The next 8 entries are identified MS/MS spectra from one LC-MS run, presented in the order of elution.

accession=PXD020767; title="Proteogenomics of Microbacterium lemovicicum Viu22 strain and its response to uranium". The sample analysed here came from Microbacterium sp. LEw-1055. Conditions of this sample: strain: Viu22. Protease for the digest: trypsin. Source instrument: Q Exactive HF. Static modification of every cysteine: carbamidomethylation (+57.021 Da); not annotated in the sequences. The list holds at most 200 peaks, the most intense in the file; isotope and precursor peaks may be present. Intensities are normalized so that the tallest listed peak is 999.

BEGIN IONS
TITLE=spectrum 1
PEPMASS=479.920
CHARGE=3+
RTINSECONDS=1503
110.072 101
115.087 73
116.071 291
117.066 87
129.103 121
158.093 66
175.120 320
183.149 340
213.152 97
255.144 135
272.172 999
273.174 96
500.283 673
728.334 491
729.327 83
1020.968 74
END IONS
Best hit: SGQRPSDPIVEPR - 0.90
Peak identities:
272.172	y2
500.283	y4
728.334	b7
175.120	y1
255.144	y2-NH3
273.174	y2 M+1
117.066	a2
158.093	y1-NH3

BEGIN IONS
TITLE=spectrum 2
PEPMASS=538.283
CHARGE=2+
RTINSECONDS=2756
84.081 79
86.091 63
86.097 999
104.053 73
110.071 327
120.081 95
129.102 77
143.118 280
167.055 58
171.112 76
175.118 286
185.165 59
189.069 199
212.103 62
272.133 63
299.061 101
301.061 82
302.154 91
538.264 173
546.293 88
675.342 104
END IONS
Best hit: MGLVEVSANR - 0.99
Peak identities:
86.097	immonium L/I
175.118	y1
143.118	int GL-CO
189.069	b2
675.342	y6
302.154	b3
546.293	y5
171.112	int GL
104.053	immonium M
272.133	y2-NH3

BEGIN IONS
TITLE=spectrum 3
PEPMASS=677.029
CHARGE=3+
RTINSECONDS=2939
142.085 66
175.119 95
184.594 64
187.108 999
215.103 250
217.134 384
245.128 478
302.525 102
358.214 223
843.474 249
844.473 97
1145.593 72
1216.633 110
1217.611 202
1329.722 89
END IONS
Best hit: DVQPFLIANSTPEKGKER - 0.90
Peak identities:
187.108	a2
245.128	int PF
217.134	int PF-CO
215.103	b2
843.474	y7
358.214	int PFL
1216.633	y11
844.473	y7 M+1
175.119	y1
1329.722	y12
1145.593	y10

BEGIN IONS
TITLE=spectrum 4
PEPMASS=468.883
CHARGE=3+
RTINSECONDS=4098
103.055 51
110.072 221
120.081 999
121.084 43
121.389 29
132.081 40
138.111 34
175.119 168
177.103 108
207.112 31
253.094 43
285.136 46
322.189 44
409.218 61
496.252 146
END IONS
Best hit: GFFHDGTFSSFR - 0.90
Peak identities:
120.081	immonium F
110.072	immonium H
175.119	y1
496.252	y4
177.103	a2
409.218	y3
285.136	int FH
322.189	y2
121.084	immonium F M+1
253.094	int HD

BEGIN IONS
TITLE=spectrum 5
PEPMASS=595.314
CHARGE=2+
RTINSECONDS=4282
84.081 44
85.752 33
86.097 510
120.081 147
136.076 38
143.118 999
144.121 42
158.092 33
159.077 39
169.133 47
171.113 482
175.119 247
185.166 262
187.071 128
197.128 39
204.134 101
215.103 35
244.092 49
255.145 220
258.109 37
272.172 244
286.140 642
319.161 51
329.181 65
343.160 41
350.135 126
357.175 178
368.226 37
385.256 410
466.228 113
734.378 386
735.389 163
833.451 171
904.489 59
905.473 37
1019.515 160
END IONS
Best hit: AVDAVSFDIPR - 0.99
Peak identities:
143.118	a2
286.140	b3
86.097	immonium L/I
171.113	b2
385.256	y3
734.378	y6
175.119	y1
272.172	y2
255.145	y2-NH3
357.175	b4
833.451	y7
1019.515	y9
120.081	immonium F
187.071	int DA
350.135	int SFD
329.181	a4
904.489	y8
144.121	a2 M+1
159.077	int DA-CO
368.226	y3-NH3
215.103	int VD
158.092	y1-NH3

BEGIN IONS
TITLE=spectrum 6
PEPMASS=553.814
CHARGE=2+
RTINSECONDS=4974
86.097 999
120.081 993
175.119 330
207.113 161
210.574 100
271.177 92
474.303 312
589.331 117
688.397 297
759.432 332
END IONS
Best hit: FSLAVDSVLR - 0.99
Peak identities:
86.097	immonium L/I
120.081	immonium F
759.432	y7
175.119	y1
474.303	y4
688.397	y6
207.113	a2
589.331	y5
271.177	y2-NH3

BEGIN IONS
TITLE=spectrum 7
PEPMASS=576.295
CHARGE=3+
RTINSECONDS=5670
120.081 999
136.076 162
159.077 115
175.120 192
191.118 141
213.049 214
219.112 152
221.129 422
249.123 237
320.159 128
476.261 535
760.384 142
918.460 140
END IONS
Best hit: TGITFAFASAFHPGFR - 0.90
Peak identities:
120.081	immonium F
476.261	y4
221.129	int TF-CO
249.123	int TF
175.120	y1
219.112	int FA
760.384	y6
191.118	int FA-CO
918.460	y8
320.159	int TFA
159.077	b2

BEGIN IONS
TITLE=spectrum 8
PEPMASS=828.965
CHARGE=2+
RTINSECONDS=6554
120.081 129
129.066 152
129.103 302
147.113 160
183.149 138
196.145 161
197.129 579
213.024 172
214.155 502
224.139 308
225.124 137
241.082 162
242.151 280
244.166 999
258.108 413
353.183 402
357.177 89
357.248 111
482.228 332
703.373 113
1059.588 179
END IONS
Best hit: QLQEVLFEELALPK - 0.90
Peak identities:
244.166	y2
214.155	a2
258.108	int QE
353.183	b3-NH3
482.228	b4-NH3
224.139	b2-H2O
129.103	y1-H2O
242.151	b2
1059.588	y9
147.113	y1
225.124	b2-NH3
120.081	immonium F
357.248	y3
357.177	int QEV